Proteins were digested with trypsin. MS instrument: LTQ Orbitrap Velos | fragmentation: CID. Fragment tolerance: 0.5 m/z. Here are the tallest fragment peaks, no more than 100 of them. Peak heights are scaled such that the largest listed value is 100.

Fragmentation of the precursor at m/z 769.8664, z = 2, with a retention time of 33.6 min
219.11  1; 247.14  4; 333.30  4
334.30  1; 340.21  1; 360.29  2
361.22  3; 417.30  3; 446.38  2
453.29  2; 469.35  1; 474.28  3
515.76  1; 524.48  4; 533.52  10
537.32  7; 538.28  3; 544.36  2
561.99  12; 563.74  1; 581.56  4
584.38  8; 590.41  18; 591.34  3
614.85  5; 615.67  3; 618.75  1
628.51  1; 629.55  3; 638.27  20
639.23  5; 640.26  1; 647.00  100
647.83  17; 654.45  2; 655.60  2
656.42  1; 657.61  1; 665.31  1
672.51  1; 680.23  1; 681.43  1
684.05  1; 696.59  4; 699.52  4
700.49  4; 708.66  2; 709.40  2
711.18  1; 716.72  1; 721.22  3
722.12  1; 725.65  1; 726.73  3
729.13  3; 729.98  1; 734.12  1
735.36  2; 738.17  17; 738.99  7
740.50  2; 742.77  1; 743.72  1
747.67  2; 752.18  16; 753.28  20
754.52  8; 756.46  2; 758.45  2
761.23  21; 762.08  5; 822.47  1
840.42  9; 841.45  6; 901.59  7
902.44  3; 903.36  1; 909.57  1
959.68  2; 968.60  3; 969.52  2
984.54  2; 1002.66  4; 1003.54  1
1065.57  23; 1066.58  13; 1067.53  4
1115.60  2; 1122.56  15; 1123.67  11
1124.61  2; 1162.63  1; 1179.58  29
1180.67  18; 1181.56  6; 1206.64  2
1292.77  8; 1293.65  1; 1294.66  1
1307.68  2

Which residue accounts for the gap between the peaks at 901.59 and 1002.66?
The match is threonine (T): gap 101.07, residue mass 101.05.

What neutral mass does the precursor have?
Taking the proton mass 1.00728 off the m/z and then multiplying by 2 gives 1537.718 Da.

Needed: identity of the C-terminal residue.
Arginine (R)

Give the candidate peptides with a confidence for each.
FVIGGPQSDTGM(+15.99)TGR (99%)

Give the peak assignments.
647.00 is y13 2+; 1179.58 is y12; 1065.57 is y10; 761.23 is p-H2O 2+; 753.28 is y7; 638.27 is y6; 1180.67 is y12 iso1; 590.41 is y12 2+; 1122.56 is y11; 1066.58 is y10 iso1; 561.99 is y11 2+; 1123.67 is y11 iso1; 533.52 is y10 2+; 840.42 is y8; 1292.77 is y13; 537.32 is y5; 901.59 is b9; 639.23 is y6 iso1; 699.52 is b7; 1002.66 is b10; 333.30 is y3; 696.59 is y14 2+; 247.14 is b2; 474.28 is b5; 968.60 is y9; 902.44 is b9 iso1; 417.30 is b4; 538.28 is y5 iso1; 984.54 is b10-H2O; 360.29 is b3; 446.38 is a5; 969.52 is y9 iso1; 1293.65 is y13 iso1; 1003.54 is b10 iso1

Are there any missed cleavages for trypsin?
Missed cleavages: none.